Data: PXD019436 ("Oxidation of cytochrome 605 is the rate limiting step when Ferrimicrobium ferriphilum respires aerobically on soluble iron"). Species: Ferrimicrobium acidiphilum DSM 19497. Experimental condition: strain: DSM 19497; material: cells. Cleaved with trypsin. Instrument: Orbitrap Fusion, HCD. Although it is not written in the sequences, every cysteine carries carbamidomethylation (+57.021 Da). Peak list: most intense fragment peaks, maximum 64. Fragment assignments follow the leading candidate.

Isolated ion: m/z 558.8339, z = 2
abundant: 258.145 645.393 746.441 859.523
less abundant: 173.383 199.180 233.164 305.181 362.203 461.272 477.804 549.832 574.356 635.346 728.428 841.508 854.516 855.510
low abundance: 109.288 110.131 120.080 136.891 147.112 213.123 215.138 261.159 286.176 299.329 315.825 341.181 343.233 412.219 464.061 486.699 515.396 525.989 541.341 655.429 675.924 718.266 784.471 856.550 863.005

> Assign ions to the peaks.
147.112 y1; 215.138 int(LT); 258.145 b3; 286.176 int(LTA); 305.181 y3; 362.203 y4; 461.272 y5; 477.804 y10-H2O^2; 549.832 p-H2O^2; 574.356 y6; 645.393 y7; 728.428 y8-H2O; 746.441 y8; 841.508 y9-H2O; 859.523 y9

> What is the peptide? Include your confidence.
SGLLTALVGSAK, probability 99%